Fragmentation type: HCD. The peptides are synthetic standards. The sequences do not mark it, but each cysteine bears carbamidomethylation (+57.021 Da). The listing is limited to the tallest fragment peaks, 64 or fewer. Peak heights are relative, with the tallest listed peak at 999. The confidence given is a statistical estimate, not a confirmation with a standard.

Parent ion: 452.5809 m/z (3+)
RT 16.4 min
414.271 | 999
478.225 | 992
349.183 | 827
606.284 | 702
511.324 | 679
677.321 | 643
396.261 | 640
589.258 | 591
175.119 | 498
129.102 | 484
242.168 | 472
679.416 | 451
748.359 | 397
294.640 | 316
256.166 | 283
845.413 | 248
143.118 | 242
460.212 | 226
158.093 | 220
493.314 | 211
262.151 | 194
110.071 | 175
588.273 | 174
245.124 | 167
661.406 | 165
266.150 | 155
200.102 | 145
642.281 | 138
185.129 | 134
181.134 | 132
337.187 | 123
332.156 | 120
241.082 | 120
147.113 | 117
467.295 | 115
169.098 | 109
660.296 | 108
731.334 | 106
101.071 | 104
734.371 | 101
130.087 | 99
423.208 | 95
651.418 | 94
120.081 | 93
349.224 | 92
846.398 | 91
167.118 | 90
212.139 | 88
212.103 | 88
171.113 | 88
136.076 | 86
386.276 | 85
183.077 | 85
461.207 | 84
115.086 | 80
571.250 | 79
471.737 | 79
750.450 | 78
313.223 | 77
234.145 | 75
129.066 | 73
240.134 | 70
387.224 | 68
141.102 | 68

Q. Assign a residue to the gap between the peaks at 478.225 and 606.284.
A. The two peaks differ by 128.059; this matches glutamine (Q), residue mass 128.059.

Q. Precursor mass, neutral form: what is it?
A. 1354.721 Da, obtained as 3 × (m/z − 1.00728).

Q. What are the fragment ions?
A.
y1 175.12
y2 262.15
y3 349.18
y4 478.23
y5 606.28
y6 677.32
y7 748.36
y8 845.41
y8++ 423.21
y9++ 471.74
b3 313.22
b4 414.27
b5 511.32
b5++ 256.17
b7 679.42
b8 750.45
y1-NH3 158.09
y2-NH3 245.12
y3-NH3 332.16
y4-H2O 460.21
y5-H2O 588.27
y5-NH3 589.26
y5-H2O++ 294.64
y6-NH3 660.30
y7-NH3 731.33
b4-H2O 396.26
b5-H2O 493.31
b7-H2O 661.41
a4 386.28
a7 651.42
int(PA-CO) 141.10
int(PA) 169.10
int(LA) 185.13
int(AQ) 200.10
int(PAA) 240.13
int(PPA) 266.15
int(PPAA) 337.19
Q immonium 101.07

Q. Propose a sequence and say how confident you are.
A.
  KLATPPAAQESSR (0.99)

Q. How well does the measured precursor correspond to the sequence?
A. Since the calculated m/z is 452.5808, the error works out to +0.3 ppm.

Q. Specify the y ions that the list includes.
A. y1, y2, y3, y4, y5, y6, y7, y8 and y9.

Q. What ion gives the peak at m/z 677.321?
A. m/z 677.321: y6, the last 6 residues (AQESSR), charge 1+.